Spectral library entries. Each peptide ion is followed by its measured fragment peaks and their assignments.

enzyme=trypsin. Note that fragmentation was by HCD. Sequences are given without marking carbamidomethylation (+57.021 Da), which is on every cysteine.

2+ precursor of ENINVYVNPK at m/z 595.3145
• 129.066, 14
• 129.102, 80 <y1-18>
• 130.050, 11
• 130.086, 34 <y1-17>
• 133.061, 8
• 136.076, 89 <imm(Y)>
• 147.113, 78 <y1>
• 155.119, 8
• 157.133, 9
• 171.077, 16
• 173.129, 24
• 175.119, 18
• 181.061, 24
• 183.113, 15
• 185.093, 18
• 185.166, 8
• 186.124, 24 <internal-NV-28>
• 187.108, 16
• 187.146, 8
• 192.102, 7
• 197.129, 9
• 199.072, 33
• 200.139, 24 <internal-NI-28>
• 201.123, 39
• 207.114, 8
• 210.026, 25
• 213.088, 52
• 214.119, 26 <internal-NV>
• 216.098, 12 <a2>
• 217.083, 15
• 226.082, 71 <b2-18>
• 226.156, 19 <y2-18>
• 227.065, 13 <b2-17>
• 228.135, 36 <internal-NI>
• 229.118, 15
• 229.499, 8
• 231.099, 17
• 235.144, 8 <internal-VY-28>
• 241.082, 17
• 244.093, 100 <b2>
• 244.166, 96 <y2>
• 245.077, 15
• 258.107, 8
• 259.094, 23
• 260.198, 8
• 261.157, 17
• 262.141, 15
• 263.139, 20 <internal-VY>
• 289.161, 11
• 292.166, 8
• 294.146, 24
• 299.814, 8
• 303.177, 7
• 311.173, 29 <internal-VNP>
• 312.163, 9
• 326.170, 16
• 327.206, 10 <internal-INV>
• 339.167, 15 <b3-18>
• 341.181, 15 <y3-17>
• 354.169, 10
• 357.178, 14 <b3>
• 358.210, 58 <y3>
• 361.195, 8
• 377.179, 43
• 391.159, 11
• 408.190, 12
• 418.207, 9
• 428.290, 10
• 453.210, 17 <b4-18>
• 457.277, 23 <y4>
• 471.292, 15
• 476.252, 12 <internal-NVYV>
• 483.251, 23
• 492.197, 11
• 543.318, 12
• 547.714, 9
• 552.282, 19 <b5-18>
• 555.266, 21
• 574.273, 8
• 583.228, 11
• 591.267, 11
• 620.341, 76 <y5>
• 633.789, 8
• 647.282, 10
• 683.362, 13
• 689.383, 15
• 705.308, 30
• 719.410, 43 <y6>
• 800.414, 8
• 816.416, 14
• 818.392, 23
• 833.451, 81 <y7>
• 844.423, 10
• 868.449, 9
• 931.480, 10
• 946.531, 14 <y8>
• 966.361, 11
• 978.405, 11
• 1094.424, 17
• 1165.443, 10
Estimated confidence: 99%